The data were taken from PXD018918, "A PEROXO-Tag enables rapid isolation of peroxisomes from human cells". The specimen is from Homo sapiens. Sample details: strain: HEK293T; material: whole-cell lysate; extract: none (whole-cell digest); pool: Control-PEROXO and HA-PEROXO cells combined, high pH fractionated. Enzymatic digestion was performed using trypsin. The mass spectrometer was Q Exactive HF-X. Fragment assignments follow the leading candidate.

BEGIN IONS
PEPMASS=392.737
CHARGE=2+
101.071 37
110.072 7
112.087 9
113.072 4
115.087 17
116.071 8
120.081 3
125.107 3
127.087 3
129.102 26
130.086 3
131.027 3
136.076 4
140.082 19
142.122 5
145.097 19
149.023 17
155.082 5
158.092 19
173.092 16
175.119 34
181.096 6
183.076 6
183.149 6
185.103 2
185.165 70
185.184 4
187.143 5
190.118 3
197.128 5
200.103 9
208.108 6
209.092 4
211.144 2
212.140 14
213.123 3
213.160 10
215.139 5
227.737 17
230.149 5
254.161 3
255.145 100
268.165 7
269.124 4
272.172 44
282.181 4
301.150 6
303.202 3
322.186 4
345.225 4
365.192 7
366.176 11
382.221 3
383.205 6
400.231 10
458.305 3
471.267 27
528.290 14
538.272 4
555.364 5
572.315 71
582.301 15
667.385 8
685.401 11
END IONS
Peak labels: 175.119 (y1), 272.172 (y2), 400.231 (y3), 471.267 (y4), 572.315 (y5), 685.401 (y6), 213.160 (b2), 158.092 (y1-NH3), 254.161 (y2-H2O), 255.145 (y2-NH3), 382.221 (y3-H2O), 383.205 (y3-NH3), 667.385 (y6-H2O), 185.165 (a2), 145.097 (int TA-CO), 155.082 (int TA-H2O), 173.092 (int TA), 187.143 (int LT-CO), 197.128 (int LT-H2O), 200.103 (int AQ), 215.139 (int LT), 301.150 (int TAQ), 101.071 (imm(Q)), 112.087 (imm(R-NH3))
Best hit: VLTAQPR 99%
Modified residues: none; Chemical formula: C34H61N11O10; Calculated mass: 783.4603 Da; Share of listed intensity explained: 65%; Protein match: Elongation factor 2 (EEF2, P13639); Residues: 733-739; Taxon: Homo sapiens; Peptide ends: one end was not made by the enzyme; Order not shown by the fragments: none